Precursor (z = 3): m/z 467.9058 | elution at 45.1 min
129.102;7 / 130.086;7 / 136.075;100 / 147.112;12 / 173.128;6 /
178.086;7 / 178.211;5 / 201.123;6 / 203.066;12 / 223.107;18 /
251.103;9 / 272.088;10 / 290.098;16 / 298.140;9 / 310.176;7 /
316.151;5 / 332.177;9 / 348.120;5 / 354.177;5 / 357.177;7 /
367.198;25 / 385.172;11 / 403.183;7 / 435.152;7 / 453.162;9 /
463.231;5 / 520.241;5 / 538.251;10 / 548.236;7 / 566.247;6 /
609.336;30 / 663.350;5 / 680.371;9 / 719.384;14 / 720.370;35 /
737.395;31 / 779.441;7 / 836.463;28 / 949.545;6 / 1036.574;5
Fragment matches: y1+ +K 147.112 | y2+ +Y 310.176 | y3+ +G 367.198 | y4+ +K(gg) 609.336 | y5+ +Q 737.395 | y6+ +V 836.463 | y7+ +L 949.545 | y8+ +S 1036.574 | b2+ +YS 251.103 | b4+ +DS 453.162 | b5+ +L 566.247 | y1-H2O+ 129.102 | y1-NH3+ 130.086 | y5-NH3+ 720.370 | b3-H2O+ 348.120 | b4-H2O+ 435.152 | b5-H2O+ 548.236 | b9-NH3++ 538.251 | a2+ 223.107 | internal-SL-CO 173.128 | internal-SL 201.123 | internal-SD 203.066 | internal-SDS-H2O 272.088 | internal-SDS 290.098 | internal-DSL-H2O 298.140 | internal-DSL 316.151 | internal-SDSL 403.183 | internal-K(gg)GY 463.231 | imm. Y 136.075
Peptide matches:
1) YSDSLVQK(gg)GYK: high
Modified residues: a diglycine remnant of ubiquitin on K8; Precursor mass error: +1.4 ppm; Share of listed intensity explained: 84%; Bond coverage: 9 of 10; Source protein: DNA mismatch repair protein Msh6 (MSH6, P52701); Organism: Homo sapiens; Observed mass: 1400.696 Da

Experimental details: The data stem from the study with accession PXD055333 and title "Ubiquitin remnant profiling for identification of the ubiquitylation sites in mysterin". The sample under study is from Homo sapiens. Experimental condition: strain: HEK293T; material: cells; genotype: mysterin RING finger mutant (H4014N) overexpression; extract: K-ε-GG ubiquitin remnant peptide enrichment. Proteolytic enzyme: trypsin. These are HCD spectra acquired on Orbitrap Fusion Lumos.